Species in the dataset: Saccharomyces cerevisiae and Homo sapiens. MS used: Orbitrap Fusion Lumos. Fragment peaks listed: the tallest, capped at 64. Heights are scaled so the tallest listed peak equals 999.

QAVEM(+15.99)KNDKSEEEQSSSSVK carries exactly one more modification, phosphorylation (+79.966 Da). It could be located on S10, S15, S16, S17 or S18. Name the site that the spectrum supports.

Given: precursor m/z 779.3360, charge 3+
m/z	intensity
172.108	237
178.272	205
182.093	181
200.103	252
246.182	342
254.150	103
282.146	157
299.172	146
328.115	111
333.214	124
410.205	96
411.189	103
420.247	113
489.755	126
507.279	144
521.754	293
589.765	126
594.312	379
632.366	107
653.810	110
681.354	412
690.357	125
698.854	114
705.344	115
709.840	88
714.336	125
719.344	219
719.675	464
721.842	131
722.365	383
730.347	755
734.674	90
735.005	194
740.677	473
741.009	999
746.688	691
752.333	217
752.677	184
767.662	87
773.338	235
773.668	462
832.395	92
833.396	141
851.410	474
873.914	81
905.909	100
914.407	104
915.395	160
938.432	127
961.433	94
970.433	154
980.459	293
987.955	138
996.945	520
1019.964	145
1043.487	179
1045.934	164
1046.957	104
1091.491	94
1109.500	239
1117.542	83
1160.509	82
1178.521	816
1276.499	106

The modification must be on S10, not on S15, to fit y6 at 594.312, y7 at 722.365 and y8 at 851.410. The assignment to S10 agrees with y6 at 594.312, y7 at 722.365 and y8 at 851.410, while the assignment to S16 does not. ion(s): y6 at 594.312, y7 at 722.365 and y8 at 851.410 | fits: S10 | does not fit: S17. S10 carries the modification: QAVEM(+15.99)KNDKS(+79.97)EEEQSSSSVK.

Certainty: high, 99%
Ions assigned: 172.108 a2; 182.093 b2-H2O; 200.103 b2; 246.182 y2; 282.146 b3-NH3; 299.172 b3; 333.214 y3; 410.205 b4-H2O; 411.189 b4-NH3; 420.247 y4; 507.279 y5; 521.754 b9-H2O++; 589.765 y11-H3PO4++; 594.312 y6; 653.810 y12-H3PO4++; 705.344 y7-NH3; 722.365 y7; 746.688 precursor-H3PO4+++; 773.338 precursor-H2O+++; 773.668 precursor-NH3+++; 832.395 y15-H3PO4++; 833.396 y8-H2O; 851.410 y8; 905.909 y16-H3PO4++; 914.407 b8-H2O; 970.433 y17-H3PO4++; 980.459 y9; 1019.964 y18-H3PO4++; 1043.487 b9-NH3; 1091.491 y10-H2O; 1109.500 y10; 1178.521 y11-H3PO4; 1276.499 y11